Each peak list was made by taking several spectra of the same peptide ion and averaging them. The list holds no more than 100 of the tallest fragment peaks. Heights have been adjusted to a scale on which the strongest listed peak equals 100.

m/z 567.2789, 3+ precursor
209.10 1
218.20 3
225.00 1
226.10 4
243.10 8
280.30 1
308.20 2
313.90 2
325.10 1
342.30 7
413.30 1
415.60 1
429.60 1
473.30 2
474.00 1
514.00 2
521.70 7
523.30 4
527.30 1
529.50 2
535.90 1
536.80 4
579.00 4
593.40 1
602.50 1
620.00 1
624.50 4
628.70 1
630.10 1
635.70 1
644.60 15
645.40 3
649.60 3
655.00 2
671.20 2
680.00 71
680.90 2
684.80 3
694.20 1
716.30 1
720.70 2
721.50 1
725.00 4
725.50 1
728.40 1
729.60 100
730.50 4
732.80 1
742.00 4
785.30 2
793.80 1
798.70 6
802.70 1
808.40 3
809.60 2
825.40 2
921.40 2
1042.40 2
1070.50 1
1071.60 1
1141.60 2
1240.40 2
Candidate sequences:
#1 NQVAMNPHNTIFDAK	0.99
PTMs: none; Molecular formula: C73H114N22O23S; Bond coverage: 9 of 14; Order not fixed by the main ion series: N9-D13, A14-K15
Annotation: y2+ (218.20) | b2-NH3+ (226.10) | b2+ (243.10) | b3+ (342.30) | y8++ (473.30) | y9++ (521.70) | y14+++ (529.50) | y10++ (579.00) | y11++ (644.60) | y12++ (680.00) | y13++ (729.60) | b13++ (742.00) | y7+ (808.40) | y9+ (1042.40)

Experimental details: The material is from Schizosaccharomyces pombe. The spectra were recorded with CID fragmentation. MS2 resolution: low (0.5 m/z tolerance).